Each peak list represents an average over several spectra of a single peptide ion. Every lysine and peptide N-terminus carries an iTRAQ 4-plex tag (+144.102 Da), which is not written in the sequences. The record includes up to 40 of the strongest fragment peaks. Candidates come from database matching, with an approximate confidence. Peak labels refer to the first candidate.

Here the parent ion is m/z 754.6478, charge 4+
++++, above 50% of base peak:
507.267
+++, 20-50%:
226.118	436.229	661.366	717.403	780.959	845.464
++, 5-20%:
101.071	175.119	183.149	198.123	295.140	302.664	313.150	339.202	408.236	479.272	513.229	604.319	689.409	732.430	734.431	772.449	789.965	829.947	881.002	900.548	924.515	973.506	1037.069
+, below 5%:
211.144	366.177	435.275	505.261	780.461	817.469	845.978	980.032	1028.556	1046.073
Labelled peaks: 101.071 (immonium Q) | 175.119 (y(1)) | 183.149 (int(PL-CO)) | 198.123 (int(QP-CO)) | 211.144 (int(PL)) | 226.118 (int(QP)) | 295.140 (int(PQS-H2O)) | 313.150 (int(PQS)) | 339.202 (int(PLQ)) | 408.236 (a(3)) | 435.275 (y(3)) | 436.229 (b(3)) | 479.272 (a(4)) | 507.267 (b(4)) | 513.229 (int(PQSAE)) | 604.319 (b(5)) | 661.366 (y(5)) | 689.409 (a(6)) | 717.403 (b(6)) | 732.430 (y(11)-H3PO4++) | 780.959 (y(12)-H3PO4++) | 817.469 (a(7)) | 829.947 (y(12)++) | 845.464 (b(7)) | 881.002 (y(14)-H3PO4++) | 973.506 (y(15)++) | 1037.069 (y(17)-H3PO4++)
Sequence: SGFAPLQPQSAEPPPRPKT(+79.97)PEIFR, very strong
Modified residues: phosphorylation on T19; Share of listed intensity explained: 83%; Bond coverage: 10 of 23; Source protein: Neutrophil cytosol factor 2 (Ncf2, O70145); Protein's organism: Mus musculus; Residues the ladder does not order: S1-F3, P8-Q9, S10-E12, P13-T19, P20-E21, I22-F23

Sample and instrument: Source organism: Mus musculus. Peptide fragmentation: HCD.